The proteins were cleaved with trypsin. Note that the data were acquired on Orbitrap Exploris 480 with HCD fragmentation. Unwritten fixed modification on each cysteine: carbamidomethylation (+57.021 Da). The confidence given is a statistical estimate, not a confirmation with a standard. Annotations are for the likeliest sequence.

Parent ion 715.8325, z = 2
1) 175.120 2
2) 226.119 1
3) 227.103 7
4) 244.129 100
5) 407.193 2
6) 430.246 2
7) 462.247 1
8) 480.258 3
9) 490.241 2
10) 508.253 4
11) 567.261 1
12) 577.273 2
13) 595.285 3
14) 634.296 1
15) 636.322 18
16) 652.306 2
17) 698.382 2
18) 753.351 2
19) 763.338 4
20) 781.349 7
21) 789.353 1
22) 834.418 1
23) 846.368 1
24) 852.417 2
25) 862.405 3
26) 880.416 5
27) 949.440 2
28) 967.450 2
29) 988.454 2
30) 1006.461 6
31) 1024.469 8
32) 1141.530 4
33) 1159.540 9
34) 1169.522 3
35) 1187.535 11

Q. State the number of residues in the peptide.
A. Residue count: 14.

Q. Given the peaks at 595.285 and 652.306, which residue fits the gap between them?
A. The residue matching the gap of 57.021 is glycine (G), residue mass 57.021.

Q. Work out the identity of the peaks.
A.
- 244.129: y2+
- 1187.535: b12+
- 1159.540: a12+
- 1024.469: b11+
- 781.349: b8+
- 227.103: y2-NH3+
- 1006.461: b11-H2O+
- 880.416: b9+
- 508.253: b5+
- 763.338: b8-H2O+
- 595.285: b6+
- 480.258: a5+
- 862.405: b9-H2O+
- 1169.522: b12-H2O+
- 652.306: b7+
- 967.450: b10+
- 949.440: b10-H2O+
- 490.241: b5-H2O+
- 577.273: b6-H2O+
- 753.351: a8+
- 407.193: y3+
- 852.417: a9+
- 634.296: b7-H2O+
- 226.119: y2-H2O+

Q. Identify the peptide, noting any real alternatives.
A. EALGHSGEVSGYPQ 0.99

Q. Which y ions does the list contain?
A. y2 and y3.

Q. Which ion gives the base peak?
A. The ion at m/z 244.129 is y2+, corresponding to the last 2 residues (PQ), charge 1+.

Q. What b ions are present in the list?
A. b5, b6, b7, b8, b9, b10, b11 and b12.

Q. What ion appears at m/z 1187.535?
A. m/z: 1187.535 | Ion: b12+ | Description: the first 12 residues (EALGHSGEVSGY), charge 1+